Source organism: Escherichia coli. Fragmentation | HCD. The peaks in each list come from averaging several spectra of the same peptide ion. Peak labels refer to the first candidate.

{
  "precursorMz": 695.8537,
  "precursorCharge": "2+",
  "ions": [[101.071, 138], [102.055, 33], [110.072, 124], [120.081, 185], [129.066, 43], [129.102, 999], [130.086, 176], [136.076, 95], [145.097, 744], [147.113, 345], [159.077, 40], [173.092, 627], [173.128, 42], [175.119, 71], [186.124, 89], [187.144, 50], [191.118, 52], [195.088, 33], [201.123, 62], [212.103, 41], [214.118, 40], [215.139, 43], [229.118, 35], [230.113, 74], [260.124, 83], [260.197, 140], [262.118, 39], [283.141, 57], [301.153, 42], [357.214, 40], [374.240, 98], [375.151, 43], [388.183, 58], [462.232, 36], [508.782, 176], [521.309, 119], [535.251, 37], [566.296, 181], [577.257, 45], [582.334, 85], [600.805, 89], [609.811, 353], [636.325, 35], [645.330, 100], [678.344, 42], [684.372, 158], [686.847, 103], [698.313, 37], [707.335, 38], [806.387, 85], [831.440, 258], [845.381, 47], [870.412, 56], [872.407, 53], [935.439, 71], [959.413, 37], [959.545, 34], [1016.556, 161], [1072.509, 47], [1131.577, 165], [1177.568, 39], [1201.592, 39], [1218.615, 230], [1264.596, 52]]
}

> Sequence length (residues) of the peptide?
Length: 12 residues.

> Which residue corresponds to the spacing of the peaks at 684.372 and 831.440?
The gap is 147.068, which matches phenylalanine (F), residue mass 147.068.

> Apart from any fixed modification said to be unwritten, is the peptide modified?
Modified: yes (deamidation on N4).

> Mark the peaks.
y1	147.113
y2	260.197
y3	374.240
y4	521.309
y5	684.372
y6	831.440
y8	1016.556
y8^2	508.782
y9	1131.577
y9^2	566.296
y10	1218.615
y10^2	609.811
y11^2	645.330
b2	173.092
b3	260.124
b4	375.151
b7	707.335
y1-H2O	129.102
y1-NH3	130.086
y3-NH3	357.214
y10-NH3	1201.592
y10-H2O^2	600.805
y11-H2O^2	636.325
a2	145.097
prec-H2O^2	686.847
internal-AS	159.077
internal-GK	186.124
internal-FN	262.118
internal-N[Deamidated]GK	301.153
internal-SN[Deamidated]GK	388.183
Imm-F	120.081
Imm-Y	136.076

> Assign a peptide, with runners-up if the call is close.
TASN[Deamidated]GKFYFNLK
Conf.: 99%
Lower-ranked matches: -

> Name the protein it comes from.
UPF0339 protein YegP (yegP, P76402), residues 60 to 71.